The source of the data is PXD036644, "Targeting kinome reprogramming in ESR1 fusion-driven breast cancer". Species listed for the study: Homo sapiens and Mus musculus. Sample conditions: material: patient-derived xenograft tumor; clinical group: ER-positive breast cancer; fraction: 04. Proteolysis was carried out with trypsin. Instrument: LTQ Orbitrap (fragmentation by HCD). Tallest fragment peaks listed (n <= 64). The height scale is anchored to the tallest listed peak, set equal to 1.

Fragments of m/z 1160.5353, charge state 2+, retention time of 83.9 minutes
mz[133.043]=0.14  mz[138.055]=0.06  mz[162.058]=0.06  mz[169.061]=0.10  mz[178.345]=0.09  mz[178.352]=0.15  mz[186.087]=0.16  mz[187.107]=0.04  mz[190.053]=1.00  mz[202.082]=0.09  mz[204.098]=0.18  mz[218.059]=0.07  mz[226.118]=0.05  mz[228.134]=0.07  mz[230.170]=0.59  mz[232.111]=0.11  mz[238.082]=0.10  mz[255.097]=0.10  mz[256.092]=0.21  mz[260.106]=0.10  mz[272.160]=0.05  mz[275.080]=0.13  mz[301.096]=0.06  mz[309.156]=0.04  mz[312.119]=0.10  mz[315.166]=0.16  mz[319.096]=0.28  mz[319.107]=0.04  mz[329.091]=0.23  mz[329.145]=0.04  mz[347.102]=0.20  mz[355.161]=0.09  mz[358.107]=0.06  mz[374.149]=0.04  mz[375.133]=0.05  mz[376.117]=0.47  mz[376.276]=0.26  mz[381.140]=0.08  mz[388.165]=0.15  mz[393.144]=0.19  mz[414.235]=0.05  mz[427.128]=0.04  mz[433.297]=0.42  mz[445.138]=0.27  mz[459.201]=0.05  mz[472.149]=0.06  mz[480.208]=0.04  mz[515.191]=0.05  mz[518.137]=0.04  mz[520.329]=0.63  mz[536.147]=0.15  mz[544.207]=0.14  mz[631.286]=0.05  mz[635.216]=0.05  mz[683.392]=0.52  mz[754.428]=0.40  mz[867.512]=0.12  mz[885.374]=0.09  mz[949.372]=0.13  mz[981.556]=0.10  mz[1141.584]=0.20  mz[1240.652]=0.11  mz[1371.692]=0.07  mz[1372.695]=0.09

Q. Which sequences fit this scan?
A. (+42.01)-M(+15.99)EGC(+57.02)VSNLMVC(+57.02)NLAYSGK(+229.16) (0.99)

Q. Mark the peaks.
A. 133.043 is immonium C(cam), 162.058 is a1, 187.107 is int. VS, 190.053 is b1, 202.082 is int. SN, 218.059 is int. GC(+57.02), 228.134 is int. NL, 230.170 is intact tag, 232.111 is int. C(+57.02)V-28, 255.097 is b2-64, 260.106 is int. C(+57.02)V, 275.080 is int. C(+57.02)N, 312.119 is b3-64, 315.166 is int. SNL, 319.096 is b2, 329.091 is int. EGC(+57.02)-18, 347.102 is int. EGC(+57.02), 358.107 is b3-18, 374.149 is int. VC(+57.02)N, 376.117 is b3, 376.276 is y1, 388.165 is int. C(+57.02)NL, 414.235 is int. VSNL, 433.297 is y2, 459.201 is int. C(+57.02)NLA, 472.149 is b4-64, 518.137 is b4-18, 520.329 is y3, 536.147 is b4, 635.216 is b5, 683.392 is y4, 754.428 is y5, 867.512 is y6, 885.374 is b8-64, 949.372 is b8, 981.556 is y7, 1141.584 is y8, 1240.652 is y9, 1371.692 is y10, 1372.695 is y10+i

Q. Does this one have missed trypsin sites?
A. It has none.

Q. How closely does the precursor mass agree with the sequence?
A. The theoretical value, m/z 1160.5358, yields a relative error of -0.4 ppm.

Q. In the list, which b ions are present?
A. b1, b2, b3, b4, b5 and b8.

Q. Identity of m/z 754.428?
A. Ion: y5. m/z: 754.428. Corresponds to the last 5 residues (AYSGK), charge 1+.